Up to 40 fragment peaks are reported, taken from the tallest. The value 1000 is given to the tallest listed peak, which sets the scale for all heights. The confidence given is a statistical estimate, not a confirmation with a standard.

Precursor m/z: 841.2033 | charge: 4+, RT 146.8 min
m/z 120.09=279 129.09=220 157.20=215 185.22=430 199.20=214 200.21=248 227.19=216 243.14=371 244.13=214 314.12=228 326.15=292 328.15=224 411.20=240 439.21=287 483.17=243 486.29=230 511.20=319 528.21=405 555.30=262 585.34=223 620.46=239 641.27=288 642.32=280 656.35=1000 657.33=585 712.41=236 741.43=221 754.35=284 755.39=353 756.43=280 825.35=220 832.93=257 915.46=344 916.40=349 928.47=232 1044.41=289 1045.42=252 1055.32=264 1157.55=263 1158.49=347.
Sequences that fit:
#1 GDAGQVLLDDALALEAAGAQLLVLEC[+57.0215]VPVELAK: 0.90
Mods: carbamidomethylation on C26
Molecular formula: C148H249N37O49S
Precursor error: -0.3 ppm
Intensity explained: 40%
Bond coverage: 10 of 32
Annotation:
m/z 120.09=279(none) 129.09=220(y1-H2O) 157.20=215(none) 185.22=430(none) 199.20=214(none) 200.21=248(none) 227.19=216(none) 243.14=371(none) 244.13=214(none) 314.12=228(y3-NH3) 326.15=292(none) 328.15=224(none) 411.20=240(b5-H2O) 439.21=287(none) 483.17=243(none) 486.29=230(none) 511.20=319(b6-NH3) 528.21=405(b6) 555.30=262(none) 585.34=223(none) 620.46=239(none) 641.27=288(b7) 642.32=280(none) 656.35=1000(y6) 657.33=585(none) 712.41=236(none) 741.43=221(b15^2+) 754.35=284(b8) 755.39=353(y7) 756.43=280(none) 825.35=220(none) 832.93=257(none) 915.46=344(y8) 916.40=349(none) 928.47=232(none) 1044.41=289(y9) 1045.42=252(none) 1055.32=264(b11) 1157.55=263(y10) 1158.49=347(none).

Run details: The protein sample was treated with trypsin for digestion. MS used: Orbitrap Fusion Lumos. Fragment masses are of low resolution, good to about 0.5 m/z.